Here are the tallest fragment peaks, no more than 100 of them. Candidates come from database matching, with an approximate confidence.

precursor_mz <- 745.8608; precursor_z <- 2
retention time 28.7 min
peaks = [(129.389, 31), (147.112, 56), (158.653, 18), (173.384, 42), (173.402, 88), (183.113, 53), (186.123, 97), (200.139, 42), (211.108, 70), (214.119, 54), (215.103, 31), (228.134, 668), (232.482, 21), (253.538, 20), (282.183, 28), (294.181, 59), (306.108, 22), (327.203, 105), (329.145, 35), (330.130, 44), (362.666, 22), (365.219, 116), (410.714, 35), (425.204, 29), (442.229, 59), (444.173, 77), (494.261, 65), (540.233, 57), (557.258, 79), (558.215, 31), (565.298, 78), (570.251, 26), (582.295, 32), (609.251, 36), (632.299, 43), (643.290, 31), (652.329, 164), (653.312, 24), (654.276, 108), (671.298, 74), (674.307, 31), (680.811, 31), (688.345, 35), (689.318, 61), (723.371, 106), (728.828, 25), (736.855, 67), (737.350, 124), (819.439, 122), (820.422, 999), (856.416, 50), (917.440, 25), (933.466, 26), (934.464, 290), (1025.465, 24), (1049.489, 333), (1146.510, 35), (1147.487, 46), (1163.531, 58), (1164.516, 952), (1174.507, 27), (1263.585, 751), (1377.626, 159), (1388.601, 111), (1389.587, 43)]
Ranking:
1. INVDDNPASAQ(deam)AFK - confident, 99%
Modifications: deamidation on Q11
Elemental formula: C64H99N17O24
Intensity explained: 85%
Backbone bonds with an ion: 13 of 13
From protein: Thioredoxin (trxA1, A0A0D8FWZ9)
Protein's organism: Ferrimicrobium acidiphilum
Fragment assignments:
147.11: y(1)
294.18: y(2)
365.22: y(3)
494.26: y(4)
565.30: y(5)
652.33: y(6)
723.37: y(7)
820.42: y(8)
410.71: y(8)^2
934.46: y(9)
1049.49: y(10)
1164.52: y(11)
1263.59: y(12)
632.30: y(12)^2
1377.63: y(13)
689.32: y(13)^2
228.13: b(2)
327.20: b(3)
442.23: b(4)
557.26: b(5)
671.30: b(6)
917.44: y(9)-NH3
1146.51: y(11)-H2O
1147.49: y(11)-NH3
680.81: y(13)-NH3^2
211.11: b(2)-NH3
425.20: b(4)-NH3
540.23: b(5)-NH3
654.28: b(6)-NH3
200.14: a(2)
736.86: precursor-H2O^2
737.35: precursor-NH3^2
186.12: NV-CO internal
214.12: NV internal
215.10: VD internal
329.15: NVD internal
330.13: VDD internal
444.17: NVDD internal

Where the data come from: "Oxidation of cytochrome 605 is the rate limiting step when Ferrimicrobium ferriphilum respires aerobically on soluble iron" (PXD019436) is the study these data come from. The sample was taken from Ferrimicrobium acidiphilum DSM 19497. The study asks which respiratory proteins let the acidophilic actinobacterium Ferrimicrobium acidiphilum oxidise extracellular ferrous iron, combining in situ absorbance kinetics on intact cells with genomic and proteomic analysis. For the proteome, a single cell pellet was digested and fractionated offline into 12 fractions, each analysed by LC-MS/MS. Recorded for this sample: run type: fraction series; strain: DSM 19497; material: cells; fraction: basic reverse phase fraction 05. The enzyme used for digestion was trypsin. The spectra come from Orbitrap Fusion, and fragmentation was by HCD.